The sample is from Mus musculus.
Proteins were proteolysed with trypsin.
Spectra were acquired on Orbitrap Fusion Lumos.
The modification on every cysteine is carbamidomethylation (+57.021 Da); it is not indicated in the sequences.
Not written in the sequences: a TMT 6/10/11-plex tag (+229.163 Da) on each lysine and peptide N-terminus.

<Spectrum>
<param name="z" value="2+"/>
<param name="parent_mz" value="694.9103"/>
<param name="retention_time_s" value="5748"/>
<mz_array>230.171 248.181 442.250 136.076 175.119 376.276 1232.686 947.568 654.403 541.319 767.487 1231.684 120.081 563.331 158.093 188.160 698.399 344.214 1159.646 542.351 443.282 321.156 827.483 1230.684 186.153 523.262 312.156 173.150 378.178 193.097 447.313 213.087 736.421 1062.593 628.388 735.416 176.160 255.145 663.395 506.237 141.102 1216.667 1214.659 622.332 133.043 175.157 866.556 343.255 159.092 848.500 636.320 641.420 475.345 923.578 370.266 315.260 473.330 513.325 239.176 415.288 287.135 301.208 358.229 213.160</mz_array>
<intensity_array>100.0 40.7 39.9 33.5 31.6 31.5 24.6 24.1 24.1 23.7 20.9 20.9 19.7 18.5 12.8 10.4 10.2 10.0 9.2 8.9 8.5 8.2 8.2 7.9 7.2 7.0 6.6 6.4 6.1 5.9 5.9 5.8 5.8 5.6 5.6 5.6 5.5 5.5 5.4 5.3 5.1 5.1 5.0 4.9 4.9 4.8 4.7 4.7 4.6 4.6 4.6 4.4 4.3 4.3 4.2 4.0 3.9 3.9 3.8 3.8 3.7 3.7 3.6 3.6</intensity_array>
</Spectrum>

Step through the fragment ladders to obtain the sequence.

Neutral mass 1387.806 Da (precursor m/z 694.9103, 2+).

Starting from water plus a proton (19.018), the y series reads from the C-terminus:
y1 175.119: +156.101 = R
y 523.262: +348.143 = a gap, left open
y 622.332: +99.070 = V
y 735.416: +113.084 = L/I
y 848.500: +113.084 = L/I
y 947.568: +99.068 = V
y 1062.593: +115.025 = D
Going from the last y ion to the whole peptide (MH+): 326.22 = P with the terminal +229.16

From the N-terminus, the b series, with one proton (1.007) as its origin:
b2 442.250: +441.243 = perhaps D + P, after taking off the terminal +229.16 (order unknown)
b3 541.319: +99.069 = V
b4 654.403: +113.084 = L/I
b5 767.487: +113.084 = L/I
b6 866.556: +99.069 = V
b7 923.578: +57.022 = G

From b 923.578, y 175.119 and the neutral mass: 291.12 = perhaps Q + Y (order unknown)

That gives PDVLLVG{291.12}R; these steps do not settle the rest. Each L may be isoleucine.

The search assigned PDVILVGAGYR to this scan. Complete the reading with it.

The gap of 291.12 is AGY, calculated 291.122.
Its calculated mass is 1387.803 Da, and the precursor gives 1387.806.

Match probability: 0.99
Peak labels:
| m/z | ion |
|---|---|
| 136.076 | imm Y |
| 158.093 | y1-NH3 |
| 175.119 | y1 |
| 230.171 | tag ion |
| 321.156 | y2-NH3 |
| 378.178 | y3-NH3 |
| 442.250 | b2 |
| 506.237 | y5-NH3 |
| 513.325 | a3 |
| 523.262 | y5 |
| 541.319 | b3 |
| 622.332 | y6 |
| 654.403 | b4 |
| 735.416 | y7 |
| 767.487 | b5 |
| 848.500 | y8 |
| 866.556 | b6 |
| 923.578 | b7 |
| 947.568 | y9 |
| 1062.593 | y10 |